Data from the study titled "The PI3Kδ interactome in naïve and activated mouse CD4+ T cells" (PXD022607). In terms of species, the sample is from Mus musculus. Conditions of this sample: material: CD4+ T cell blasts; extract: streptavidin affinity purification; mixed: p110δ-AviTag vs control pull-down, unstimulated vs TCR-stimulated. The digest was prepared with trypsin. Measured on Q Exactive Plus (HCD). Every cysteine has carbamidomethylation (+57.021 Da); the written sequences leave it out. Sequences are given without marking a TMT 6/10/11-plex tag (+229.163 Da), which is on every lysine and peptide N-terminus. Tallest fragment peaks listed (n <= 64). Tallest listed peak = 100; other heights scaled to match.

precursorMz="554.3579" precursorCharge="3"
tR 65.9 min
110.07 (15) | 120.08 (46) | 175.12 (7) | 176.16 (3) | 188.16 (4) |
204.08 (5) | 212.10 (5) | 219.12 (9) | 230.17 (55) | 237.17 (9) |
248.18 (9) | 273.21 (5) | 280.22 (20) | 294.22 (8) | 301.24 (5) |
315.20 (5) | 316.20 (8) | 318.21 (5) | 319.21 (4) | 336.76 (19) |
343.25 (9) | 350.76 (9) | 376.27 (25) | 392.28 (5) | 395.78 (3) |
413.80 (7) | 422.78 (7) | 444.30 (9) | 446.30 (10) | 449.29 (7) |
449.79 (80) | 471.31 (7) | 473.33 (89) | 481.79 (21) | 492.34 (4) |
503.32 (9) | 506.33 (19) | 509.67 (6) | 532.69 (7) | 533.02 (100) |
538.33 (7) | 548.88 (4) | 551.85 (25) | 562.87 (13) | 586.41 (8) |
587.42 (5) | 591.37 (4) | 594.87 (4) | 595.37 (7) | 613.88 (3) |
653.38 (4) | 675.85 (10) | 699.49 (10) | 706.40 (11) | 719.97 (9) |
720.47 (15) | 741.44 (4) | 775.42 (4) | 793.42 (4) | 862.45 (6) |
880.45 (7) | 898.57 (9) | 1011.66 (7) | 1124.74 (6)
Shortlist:
* KLM[+15.9949]DLLPK: near certain, 99%
Calculated monoisotopic mass: 1660.0566 Da
Explained intensity: 43%
Protein: Cleavage and polyadenylation specificity factor subunit 6 (Cpsf6, Q6NVF9)
Protein positions: 139-146
Species: Mus musculus
Order taken from the database: M3-D4
Peak annotations: 230.17 [intact tag]; 237.17 [y2^2]; 294.22 [b1^2]; 350.76 [b2^2]; 376.27 [y1]; 473.33 [y2]; 481.79 [b4^2]; 533.02 [precursor-CH4SO^3]; 538.33 [b5^2]; 586.41 [y3]; 587.42 [b1]; 594.87 [b6^2]; 699.49 [y4]; 898.57 [b4-CH4SO]; 1011.66 [b5-CH4SO]; 1124.74 [b6-CH4SO]